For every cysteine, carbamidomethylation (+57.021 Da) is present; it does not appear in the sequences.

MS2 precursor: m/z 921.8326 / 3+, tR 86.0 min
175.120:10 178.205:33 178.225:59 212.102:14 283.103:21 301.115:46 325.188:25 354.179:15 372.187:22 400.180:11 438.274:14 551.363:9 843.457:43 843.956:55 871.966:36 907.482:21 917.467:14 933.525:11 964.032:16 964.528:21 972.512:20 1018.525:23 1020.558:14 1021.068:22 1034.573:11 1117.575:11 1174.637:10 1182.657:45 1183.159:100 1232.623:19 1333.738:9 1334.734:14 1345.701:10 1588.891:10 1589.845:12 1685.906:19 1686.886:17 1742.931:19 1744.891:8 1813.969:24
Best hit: EGNVPNIIIAGPPGTGK(gg)TTSILCLAR
Reliability: fairly confident
Mods: a diglycine remnant of ubiquitin on K17
Monoisotopic mass: 2762.4749 Da
Mass error: +0.4 ppm
Intensity explained: 69%
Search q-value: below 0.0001
From protein: Replication factor C subunit 2 (RFC2, P35250)
Position in protein: 66-91
Protein's organism: Homo sapiens
Measured neutral mass: 2762.476 Da
Order not fixed by the main ion series: E1-N3, P5-I7, P12-T15, G16-K17, T19-A25
Annotation:
  175.12 y1+ +R
  933.53 y8+
  1034.57 y9+ +T
  1333.74 y11+ +GK(gg)
  1685.91 y15+
  843.46 y15++
  1742.93 y16+ +G
  871.97 y16++
  1813.97 y17+ +A
  907.48 y17++
  964.03 y18++ +I
  1020.56 y19++ +I
  1182.66 y22++ +PNI
  301.12 b3+ +EGN
  400.18 b4+ +V
  283.10 b3-H2O+
  372.19 a4+
  325.19 internal PNI
  438.27 internal PNII
  843.96 y15++ isotope
  964.53 y18++ isotope
  1021.07 y19++ isotope
  1183.16 y22++ isotope
  1334.73 y11+ isotope

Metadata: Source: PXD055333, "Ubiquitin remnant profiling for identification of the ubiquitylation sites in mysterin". The sample was prepared from Homo sapiens. Sample conditions: strain: HEK293T; material: cells; genotype: mysterin RZ finger mutant (H4509A) overexpression; extract: K-ε-GG ubiquitin remnant peptide enrichment. Protease: trypsin. Recorded with HCD fragmentation (instrument: Orbitrap Fusion Lumos).